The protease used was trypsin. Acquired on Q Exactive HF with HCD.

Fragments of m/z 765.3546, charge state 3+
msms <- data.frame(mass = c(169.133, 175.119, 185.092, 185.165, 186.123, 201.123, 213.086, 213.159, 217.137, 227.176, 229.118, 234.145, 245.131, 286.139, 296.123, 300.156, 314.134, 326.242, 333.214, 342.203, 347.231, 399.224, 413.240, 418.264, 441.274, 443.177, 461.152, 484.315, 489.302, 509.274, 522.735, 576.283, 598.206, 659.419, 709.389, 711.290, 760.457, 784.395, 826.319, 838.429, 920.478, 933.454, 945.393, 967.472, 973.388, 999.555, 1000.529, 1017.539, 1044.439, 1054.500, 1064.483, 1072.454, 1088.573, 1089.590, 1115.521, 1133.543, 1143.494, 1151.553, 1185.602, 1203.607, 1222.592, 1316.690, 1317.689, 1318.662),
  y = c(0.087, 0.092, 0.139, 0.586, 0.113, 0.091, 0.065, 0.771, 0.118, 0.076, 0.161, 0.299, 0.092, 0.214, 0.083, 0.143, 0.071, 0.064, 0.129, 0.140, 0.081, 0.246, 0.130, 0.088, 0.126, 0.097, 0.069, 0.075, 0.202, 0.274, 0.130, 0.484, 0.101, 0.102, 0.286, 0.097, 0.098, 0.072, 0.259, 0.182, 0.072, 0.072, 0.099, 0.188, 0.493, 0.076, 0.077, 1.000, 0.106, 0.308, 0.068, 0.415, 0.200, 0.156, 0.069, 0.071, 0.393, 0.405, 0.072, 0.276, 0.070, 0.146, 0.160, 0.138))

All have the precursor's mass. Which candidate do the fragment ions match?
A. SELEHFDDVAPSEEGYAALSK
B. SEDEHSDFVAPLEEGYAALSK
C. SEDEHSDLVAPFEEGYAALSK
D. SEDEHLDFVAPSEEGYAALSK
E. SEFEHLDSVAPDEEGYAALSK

D, sequence SEDEHLDFVAPSEEGYAALSK. In terms of matched b and y ions, the counts are 14 for A, 9 for B, 9 for C, 18 for D and 10 for E.

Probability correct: 99%
Fragment assignments: 201.123 is y4-NH3(2+), 234.145 is y2, 296.123 is int(PSE-H2O), 314.134 is int(PSE), 347.231 is y3, 418.264 is y4, 443.177 is int(PSEE), 461.152 is b4, 489.302 is y5, 576.283 is y11(2+), 598.206 is b5, 709.389 is y7, 711.290 is b6, 826.319 is b7, 838.429 is y8, 945.393 is a8, 967.472 is y9, 973.388 is b8, 1054.500 is y10, 1072.454 is b9, 1133.543 is y11-H2O, 1143.494 is b10, 1151.553 is y11, 1222.592 is y12